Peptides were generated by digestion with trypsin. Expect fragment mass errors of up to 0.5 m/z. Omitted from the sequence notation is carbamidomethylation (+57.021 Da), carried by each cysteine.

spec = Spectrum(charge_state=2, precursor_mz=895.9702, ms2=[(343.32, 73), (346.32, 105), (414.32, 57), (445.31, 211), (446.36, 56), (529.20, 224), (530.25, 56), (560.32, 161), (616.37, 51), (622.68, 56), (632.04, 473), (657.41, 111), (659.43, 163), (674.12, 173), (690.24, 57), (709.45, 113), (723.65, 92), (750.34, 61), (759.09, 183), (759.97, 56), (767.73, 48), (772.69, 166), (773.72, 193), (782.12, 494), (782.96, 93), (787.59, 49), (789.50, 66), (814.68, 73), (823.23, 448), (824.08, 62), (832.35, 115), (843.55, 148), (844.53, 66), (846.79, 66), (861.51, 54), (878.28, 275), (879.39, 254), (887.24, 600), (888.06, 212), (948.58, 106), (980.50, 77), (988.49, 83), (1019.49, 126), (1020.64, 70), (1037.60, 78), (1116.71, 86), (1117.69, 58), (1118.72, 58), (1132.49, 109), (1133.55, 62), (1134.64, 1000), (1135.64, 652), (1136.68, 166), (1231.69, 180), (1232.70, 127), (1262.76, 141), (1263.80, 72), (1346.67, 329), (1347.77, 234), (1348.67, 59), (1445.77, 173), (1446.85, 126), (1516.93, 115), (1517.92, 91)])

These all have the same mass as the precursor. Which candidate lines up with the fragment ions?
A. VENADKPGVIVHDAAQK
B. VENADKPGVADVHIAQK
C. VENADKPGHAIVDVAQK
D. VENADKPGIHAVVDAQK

Answer: C
Ion types: b and y; matched: 17 for A, 17 for B, 29 for C and 22 for D.

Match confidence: secure, 99%
Assigned peaks: y3 (346.32) | y4 (445.31) | y5 (560.32) | y6 (659.43) | y8 (843.55) | y9 (980.50) | y10 (1037.60) | y11 (1134.64) | y12 (1262.76) | y12^2+ (632.04) | y15^2+ (782.12) | b3 (343.32) | b4 (414.32) | b5 (529.20) | b6 (657.41) | b9 (948.58) | b10 (1019.49) | b11 (1132.49) | b12 (1231.69) | b12^2+ (616.37) | b13 (1346.67) | b13^2+ (674.12) | b14 (1445.77) | b14^2+ (723.65) | b15 (1516.93) | b15^2+ (759.09) | b16^2+ (823.23) | y11-18 (1116.71) | prec-18^2+ (887.24) | y4 13C (446.36) | b5 13C (530.25) | y8 13C (844.53) | b11 13C (1133.55) | y11 13C (1135.64) | b12 13C (1232.70) | y12 13C (1263.80) | b13 13C (1347.77) | b14 13C (1446.85) | b15 13C (1517.92)